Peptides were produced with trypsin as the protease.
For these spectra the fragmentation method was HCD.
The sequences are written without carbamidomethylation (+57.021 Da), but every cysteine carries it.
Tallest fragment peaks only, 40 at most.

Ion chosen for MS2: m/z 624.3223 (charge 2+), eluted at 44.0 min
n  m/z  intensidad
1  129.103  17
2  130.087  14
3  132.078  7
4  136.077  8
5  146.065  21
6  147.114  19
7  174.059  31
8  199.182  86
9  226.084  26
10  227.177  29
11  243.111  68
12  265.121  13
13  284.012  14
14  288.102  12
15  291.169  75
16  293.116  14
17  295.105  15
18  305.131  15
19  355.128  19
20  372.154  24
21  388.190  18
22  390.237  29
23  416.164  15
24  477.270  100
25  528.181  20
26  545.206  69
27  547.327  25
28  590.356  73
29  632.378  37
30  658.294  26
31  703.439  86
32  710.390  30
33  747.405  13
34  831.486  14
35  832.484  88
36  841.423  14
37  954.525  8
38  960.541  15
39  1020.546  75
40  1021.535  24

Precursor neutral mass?
1246.630 Da, i.e. (m/z − 1.00728) × 2.

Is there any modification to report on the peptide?
Affirmative: acetylation on the N-terminus.

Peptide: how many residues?
Length: 11 residues.

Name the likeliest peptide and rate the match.
1) (+42.01)-MNQELLSVGSK 0.99

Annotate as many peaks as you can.
- 129.103: y1-H2O
- 130.087: y1-NH3
- 146.065: a1
- 147.114: y1
- 174.059: b1
- 199.182: LL-CO internal
- 227.177: LL internal
- 243.111: NQ internal
- 288.102: b2
- 291.169: y3
- 372.154: NQE internal
- 390.237: y4
- 416.164: b3
- 477.270: y5
- 528.181: b4-NH3
- 545.206: b4
- 590.356: y6
- 658.294: b5
- 703.439: y7
- 832.484: y8
- 960.541: y9

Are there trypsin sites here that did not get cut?
None present.